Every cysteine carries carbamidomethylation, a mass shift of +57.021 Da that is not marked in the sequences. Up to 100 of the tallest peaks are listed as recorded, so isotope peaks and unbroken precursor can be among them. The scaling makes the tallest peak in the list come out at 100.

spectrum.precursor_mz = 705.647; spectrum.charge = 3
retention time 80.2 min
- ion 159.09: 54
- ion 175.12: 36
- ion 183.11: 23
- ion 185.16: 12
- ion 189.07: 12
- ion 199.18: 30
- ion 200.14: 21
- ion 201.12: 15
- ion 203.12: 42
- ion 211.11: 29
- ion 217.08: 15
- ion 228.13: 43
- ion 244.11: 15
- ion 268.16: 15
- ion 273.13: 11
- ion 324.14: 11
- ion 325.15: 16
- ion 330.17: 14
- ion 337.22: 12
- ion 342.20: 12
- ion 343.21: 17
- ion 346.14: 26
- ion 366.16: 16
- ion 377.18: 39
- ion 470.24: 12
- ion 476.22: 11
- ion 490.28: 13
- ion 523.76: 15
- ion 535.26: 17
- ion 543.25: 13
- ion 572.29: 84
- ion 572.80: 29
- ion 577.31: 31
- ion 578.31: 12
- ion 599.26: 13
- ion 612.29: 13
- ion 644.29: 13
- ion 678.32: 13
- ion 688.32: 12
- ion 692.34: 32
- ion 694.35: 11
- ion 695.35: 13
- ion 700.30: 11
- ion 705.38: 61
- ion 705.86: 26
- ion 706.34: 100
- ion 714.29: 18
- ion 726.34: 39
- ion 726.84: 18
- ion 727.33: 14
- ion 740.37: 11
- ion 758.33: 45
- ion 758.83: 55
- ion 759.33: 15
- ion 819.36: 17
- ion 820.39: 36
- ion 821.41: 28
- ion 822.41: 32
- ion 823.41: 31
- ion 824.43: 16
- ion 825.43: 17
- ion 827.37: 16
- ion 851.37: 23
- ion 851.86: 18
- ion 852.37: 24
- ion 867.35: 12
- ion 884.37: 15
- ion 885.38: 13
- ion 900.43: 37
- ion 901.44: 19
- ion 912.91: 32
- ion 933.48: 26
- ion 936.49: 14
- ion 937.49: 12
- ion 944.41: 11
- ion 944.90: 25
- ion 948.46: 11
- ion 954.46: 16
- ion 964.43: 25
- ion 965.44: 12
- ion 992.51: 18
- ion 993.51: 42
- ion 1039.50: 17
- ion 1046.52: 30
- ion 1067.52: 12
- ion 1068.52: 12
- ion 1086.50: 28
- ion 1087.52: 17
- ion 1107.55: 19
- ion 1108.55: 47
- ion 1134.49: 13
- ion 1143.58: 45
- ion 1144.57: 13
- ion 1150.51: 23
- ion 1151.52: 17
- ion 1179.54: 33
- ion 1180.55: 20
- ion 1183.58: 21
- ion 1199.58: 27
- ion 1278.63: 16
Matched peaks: 175.12 is y1+, 599.26 is y4+, 714.29 is y5+, 827.37 is y6+, 964.43 is y7+, 1150.51 is y8+, 644.29 is y9++, 758.33 is y11++, 851.37 is y13++, 944.41 is y14++, 228.13 is b2+, 758.83 is b12++, 535.26 is y4-CH4SO+, 900.43 is y7-CH4SO+, 612.29 is y9-CH4SO++, 726.34 is y11-CH4SO++, 211.11 is b2-NH3+, 1134.49 is b9-NH3+, 200.14 is a2+, 159.09 is imm. W, 726.84 is y11-CH4SO++ isotope, 727.33 is y11-CH4SO++ 2nd isotope, 759.33 is b12++ isotope, 901.44 is y7-CH4SO+ isotope, 965.44 is y7+ isotope
Peptide: LNWGEPMHWHLDM[+15.9949]YNR
How sure: 0.99
Lower-ranked matches: none
PTMs: oxidation on M13
Monoisotopic mass: 2113.9251 Da
Cleavages seen: 10 of 15
Source protein: NADH dehydrogenase [ubiquinone] 1 beta subcomplex subunit 8, mitochondrial (NDUFB8, O95169)
Organism: Homo sapiens
Neutral mass: 2113.919 Da
Residues whose order the peaks leave open: L1-N2, G4-E5, P6-M7, M13-N15

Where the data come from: The sample was prepared from Homo sapiens. Protein cleavage by trypsin. The spectra were recorded on Orbitrap Fusion Lumos.